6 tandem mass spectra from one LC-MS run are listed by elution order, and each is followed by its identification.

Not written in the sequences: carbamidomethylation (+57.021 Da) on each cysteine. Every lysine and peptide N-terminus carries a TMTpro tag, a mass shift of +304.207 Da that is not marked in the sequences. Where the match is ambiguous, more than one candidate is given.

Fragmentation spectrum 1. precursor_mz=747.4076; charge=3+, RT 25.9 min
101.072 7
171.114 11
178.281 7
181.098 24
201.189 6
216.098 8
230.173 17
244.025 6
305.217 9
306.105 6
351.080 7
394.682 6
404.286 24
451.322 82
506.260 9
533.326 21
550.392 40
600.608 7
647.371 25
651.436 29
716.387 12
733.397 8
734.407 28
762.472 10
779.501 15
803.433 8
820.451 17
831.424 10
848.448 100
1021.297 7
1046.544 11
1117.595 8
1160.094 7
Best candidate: VENSNPTANTEQTVK
ID confidence: confident, 99%
Calculated mass: 2239.1941 Da
Bonds covered: 11 of 14
Stretches of unproven order: P6-T7, N9-E11
Assignments:
101.072 7 Imm-Q
171.114 11 n/a
178.281 7 n/a
181.098 24 n/a
201.189 6 n/a
216.098 8 internal-NT
230.173 17 n/a
244.025 6 n/a
305.217 9 cleaved tag
306.105 6 n/a
351.080 7 n/a
394.682 6 n/a
404.286 24 b1
451.322 82 y1
506.260 9 n/a
533.326 21 b2
550.392 40 y2
600.608 7 n/a
647.371 25 b3
651.436 29 y3
716.387 12 b4-H2O
733.397 8 n/a
734.407 28 b4
762.472 10 y4-NH3
779.501 15 y4
803.433 8 n/a
820.451 17 a5
831.424 10 b5-NH3
848.448 100 b5
1021.297 7 n/a
1046.544 11 b7
1117.595 8 b8
1160.094 7 n/a

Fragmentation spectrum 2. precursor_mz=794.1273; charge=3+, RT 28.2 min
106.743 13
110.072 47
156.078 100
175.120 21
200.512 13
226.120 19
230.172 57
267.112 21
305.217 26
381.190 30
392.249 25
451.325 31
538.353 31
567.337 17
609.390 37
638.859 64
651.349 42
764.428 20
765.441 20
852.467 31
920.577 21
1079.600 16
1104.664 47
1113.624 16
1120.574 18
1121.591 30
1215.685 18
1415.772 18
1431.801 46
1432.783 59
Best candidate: SYSSKDPSPTLASK
ID confidence: probable, 90%
Calculated mass: 2379.3467 Da
Bonds covered: 6 of 13
Stretches of unproven order: Y2-D6, P7-S8, P9-L11
Assignments:
106.743 13 n/a
110.072 47 n/a
156.078 100 n/a
175.120 21 n/a
200.512 13 n/a
226.120 19 n/a
230.172 57 n/a
267.112 21 n/a
305.217 26 cleaved tag
381.190 30 n/a
392.249 25 b1
451.325 31 y1
538.353 31 y2
567.337 17 n/a
609.390 37 y3
638.859 64 b6++
651.349 42 n/a
764.428 20 n/a
765.441 20 n/a
852.467 31 n/a
920.577 21 y6
1079.600 16 n/a
1104.664 47 y8
1113.624 16 n/a
1120.574 18 n/a
1121.591 30 n/a
1215.685 18 n/a
1415.772 18 n/a
1431.801 46 n/a
1432.783 59 n/a

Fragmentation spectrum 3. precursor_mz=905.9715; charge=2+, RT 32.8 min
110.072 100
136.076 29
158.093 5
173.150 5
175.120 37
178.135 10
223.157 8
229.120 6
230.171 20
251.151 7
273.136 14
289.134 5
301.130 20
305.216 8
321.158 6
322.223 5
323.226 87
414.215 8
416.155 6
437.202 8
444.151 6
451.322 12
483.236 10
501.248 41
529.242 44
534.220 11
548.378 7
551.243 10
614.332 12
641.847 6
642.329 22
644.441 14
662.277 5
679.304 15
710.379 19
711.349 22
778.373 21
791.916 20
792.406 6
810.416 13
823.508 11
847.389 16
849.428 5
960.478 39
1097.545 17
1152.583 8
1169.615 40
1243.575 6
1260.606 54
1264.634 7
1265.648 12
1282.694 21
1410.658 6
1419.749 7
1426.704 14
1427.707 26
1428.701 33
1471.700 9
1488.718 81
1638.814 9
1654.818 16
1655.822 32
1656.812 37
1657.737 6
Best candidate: LDYHISVQNMMR
ID confidence: probable, 90%
Calculated mass: 1809.9191 Da
Bonds covered: 5 of 11
Stretches of unproven order: L1-S6
Assignments:
110.072 100 Imm-H
136.076 29 Imm-Y
158.093 5 y1-NH3
173.150 5 n/a
175.120 37 y1
178.135 10 n/a
223.157 8 n/a
229.120 6 n/a
230.171 20 n/a
251.151 7 n/a
273.136 14 n/a
289.134 5 y2-NH3
301.130 20 n/a
305.216 8 cleaved tag
321.158 6 n/a
322.223 5 n/a
323.226 87 n/a
414.215 8 internal-YHI
416.155 6 internal-DYH
437.202 8 y3
444.151 6 n/a
451.322 12 n/a
483.236 10 n/a
501.248 41 internal-YHIS
529.242 44 internal-DYHI
534.220 11 y4-NH3
548.378 7 n/a
551.243 10 y4
614.332 12 n/a
641.847 6 n/a
642.329 22 n/a
644.441 14 n/a
662.277 5 y5-NH3
679.304 15 y5
710.379 19 n/a
711.349 22 n/a
778.373 21 y6
791.916 20 n/a
792.406 6 n/a
810.416 13 n/a
823.508 11 n/a
847.389 16 y7-H2O
849.428 5 n/a
960.478 39 y8-H2O
1097.545 17 y9-H2O
1152.583 8 n/a
1169.615 40 n/a
1243.575 6 n/a
1260.606 54 y10-H2O
1264.634 7 n/a
1265.648 12 n/a
1282.694 21 n/a
1410.658 6 n/a
1419.749 7 n/a
1426.704 14 n/a
1427.707 26 n/a
1428.701 33 n/a
1471.700 9 n/a
1488.718 81 n/a
1638.814 9 n/a
1654.818 16 n/a
1655.822 32 n/a
1656.812 37 n/a
1657.737 6 n/a

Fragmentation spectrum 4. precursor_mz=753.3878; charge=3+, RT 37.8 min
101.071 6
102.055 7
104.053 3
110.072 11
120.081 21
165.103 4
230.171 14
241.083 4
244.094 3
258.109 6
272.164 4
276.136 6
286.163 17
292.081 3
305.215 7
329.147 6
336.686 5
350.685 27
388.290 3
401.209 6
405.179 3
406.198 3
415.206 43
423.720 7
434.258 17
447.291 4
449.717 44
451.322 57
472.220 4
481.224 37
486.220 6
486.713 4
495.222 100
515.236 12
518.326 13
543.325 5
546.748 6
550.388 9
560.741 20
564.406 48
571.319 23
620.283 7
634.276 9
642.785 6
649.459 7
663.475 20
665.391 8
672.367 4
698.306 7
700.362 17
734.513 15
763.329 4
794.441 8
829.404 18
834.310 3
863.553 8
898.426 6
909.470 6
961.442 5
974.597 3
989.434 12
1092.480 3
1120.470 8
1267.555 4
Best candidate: EHEECMFQEAVIK
ID confidence: confident, 99%
Calculated mass: 2257.1368 Da
Bonds covered: 12 of 12
Stretches of unproven order: none
Assignments:
101.071 6 Imm-Q
102.055 7 Imm-E
104.053 3 Imm-M
110.072 11 Imm-H
120.081 21 Imm-F
165.103 4 n/a
230.171 14 n/a
241.083 4 n/a
244.094 3 n/a
258.109 6 internal-QE
272.164 4 n/a
276.136 6 internal-FQ
286.163 17 b2++
292.081 3 internal-CM
305.215 7 cleaved tag
329.147 6 internal-QEA
336.686 5 n/a
350.685 27 b3++
388.290 3 n/a
401.209 6 n/a
405.179 3 internal-FQE
406.198 3 b4-H2O++
415.206 43 b4++
423.720 7 n/a
434.258 17 b1
447.291 4 n/a
449.717 44 n/a
451.322 57 y1
472.220 4 n/a
481.224 37 n/a
486.220 6 b5-H2O++
486.713 4 n/a
495.222 100 b5++
515.236 12 n/a
518.326 13 n/a
543.325 5 a2
546.748 6 n/a
550.388 9 n/a
560.741 20 b6++
564.406 48 y2
571.319 23 b2
620.283 7 n/a
634.276 9 b7++
642.785 6 n/a
649.459 7 n/a
663.475 20 y3
665.391 8 n/a
672.367 4 a3
698.306 7 b8++
700.362 17 b3
734.513 15 y4
763.329 4 n/a
794.441 8 n/a
829.404 18 b4
834.310 3 n/a
863.553 8 y5
898.426 6 n/a
909.470 6 n/a
961.442 5 a5
974.597 3 y6-NH3
989.434 12 b5
1092.480 3 a6
1120.470 8 b6
1267.555 4 b7
Probable co-eluting peptide: AAAFEDQENETVVVK, 3+, precursor 753.41. Ions: b2 447.291, b3 518.326, y2 550.388, y3 649.459, b5 794.441, b6 909.470

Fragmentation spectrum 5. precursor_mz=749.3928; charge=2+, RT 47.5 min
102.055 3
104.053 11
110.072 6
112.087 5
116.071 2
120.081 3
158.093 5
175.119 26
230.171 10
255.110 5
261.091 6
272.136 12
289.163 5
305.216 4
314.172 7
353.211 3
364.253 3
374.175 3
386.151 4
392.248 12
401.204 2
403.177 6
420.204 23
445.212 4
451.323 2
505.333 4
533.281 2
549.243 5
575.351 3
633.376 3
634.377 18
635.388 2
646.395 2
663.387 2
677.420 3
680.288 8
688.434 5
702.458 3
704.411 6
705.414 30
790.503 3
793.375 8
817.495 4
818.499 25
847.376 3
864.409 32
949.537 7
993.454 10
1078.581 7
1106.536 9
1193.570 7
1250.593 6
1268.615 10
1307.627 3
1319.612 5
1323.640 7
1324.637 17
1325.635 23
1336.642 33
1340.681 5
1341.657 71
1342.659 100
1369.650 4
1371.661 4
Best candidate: SIEALMEMNR
ID confidence: confident, 99%
Calculated mass: 1496.7652 Da
Bonds covered: 9 of 9
Stretches of unproven order: none
Assignments:
102.055 3 Imm-E
104.053 11 Imm-M
110.072 6 n/a
112.087 5 Imm-R-NH3
116.071 2 n/a
120.081 3 n/a
158.093 5 y1-NH3
175.119 26 y1
230.171 10 n/a
255.110 5 n/a
261.091 6 internal-ME
272.136 12 y2-NH3
289.163 5 y2
305.216 4 cleaved tag
314.172 7 internal-IEA
353.211 3 n/a
364.253 3 a1
374.175 3 internal-LME
386.151 4 n/a
392.248 12 b1
401.204 2 n/a
403.177 6 y3-NH3
420.204 23 y3
445.212 4 internal-EALM
451.323 2 n/a
505.333 4 b2
533.281 2 n/a
549.243 5 y4
575.351 3 n/a
633.376 3 n/a
634.377 18 b3
635.388 2 n/a
646.395 2 n/a
663.387 2 n/a
677.420 3 a4
680.288 8 y5
688.434 5 n/a
702.458 3 n/a
704.411 6 n/a
705.414 30 b4
790.503 3 a5
793.375 8 y6
817.495 4 n/a
818.499 25 b5
847.376 3 y7-NH3
864.409 32 y7
949.537 7 b6
993.454 10 y8
1078.581 7 b7
1106.536 9 y9
1193.570 7 n/a
1250.593 6 n/a
1268.615 10 n/a
1307.627 3 n/a
1319.612 5 n/a
1323.640 7 n/a
1324.637 17 n/a
1325.635 23 n/a
1336.642 33 n/a
1340.681 5 n/a
1341.657 71 n/a
1342.659 100 n/a
1369.650 4 n/a
1371.661 4 n/a

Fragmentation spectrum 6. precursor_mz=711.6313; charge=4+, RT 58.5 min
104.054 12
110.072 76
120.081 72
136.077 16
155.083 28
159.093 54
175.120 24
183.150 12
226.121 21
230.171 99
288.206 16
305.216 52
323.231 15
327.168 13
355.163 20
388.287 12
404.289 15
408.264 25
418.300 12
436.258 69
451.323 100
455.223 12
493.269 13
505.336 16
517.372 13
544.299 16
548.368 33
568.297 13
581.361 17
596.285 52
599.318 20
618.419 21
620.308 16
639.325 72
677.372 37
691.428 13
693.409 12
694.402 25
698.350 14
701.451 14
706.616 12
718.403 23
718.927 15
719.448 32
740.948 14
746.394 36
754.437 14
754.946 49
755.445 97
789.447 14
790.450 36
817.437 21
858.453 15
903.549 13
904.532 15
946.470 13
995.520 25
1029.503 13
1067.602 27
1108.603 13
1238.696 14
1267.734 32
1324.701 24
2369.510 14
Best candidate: MYFAETVLALEYLHNYGIVHR
ID confidence: confident, 99%
Calculated mass: 2842.4801 Da
Bonds covered: 10 of 20
Stretches of unproven order: T6-Y12, N15-Y16, G17-H20
Assignments:
104.054 12 Imm-M
110.072 76 Imm-H
120.081 72 Imm-F
136.077 16 Imm-Y
155.083 28 n/a
159.093 54 n/a
175.120 24 y1
183.150 12 n/a
226.121 21 n/a
230.171 99 n/a
288.206 16 n/a
305.216 52 cleaved tag
323.231 15 n/a
327.168 13 n/a
355.163 20 n/a
388.287 12 n/a
404.289 15 n/a
408.264 25 a1
418.300 12 n/a
436.258 69 b1
451.323 100 n/a
455.223 12 n/a
493.269 13 n/a
505.336 16 n/a
517.372 13 n/a
544.299 16 n/a
548.368 33 n/a
568.297 13 n/a
581.361 17 y5
596.285 52 n/a
599.318 20 b2
618.419 21 n/a
620.308 16 n/a
639.325 72 n/a
677.372 37 n/a
691.428 13 n/a
693.409 12 n/a
694.402 25 n/a
698.350 14 n/a
701.451 14 n/a
706.616 12 n/a
718.403 23 a3
718.927 15 n/a
719.448 32 n/a
740.948 14 n/a
746.394 36 b3
754.437 14 n/a
754.946 49 n/a
755.445 97 n/a
789.447 14 n/a
790.450 36 n/a
817.437 21 b4
858.453 15 y7
903.549 13 n/a
904.532 15 n/a
946.470 13 b5
995.520 25 y8
1029.503 13 b6-H2O
1067.602 27 n/a
1108.603 13 y9
1238.696 14 n/a
1267.734 32 n/a
1324.701 24 n/a
2369.510 14 n/a

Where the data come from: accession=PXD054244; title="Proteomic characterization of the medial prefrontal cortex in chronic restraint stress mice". The analysed material came from Mus musculus. Experimental condition: material: medial prefrontal cortex. The protease here was trypsin. The instrument used was Orbitrap Fusion Lumos.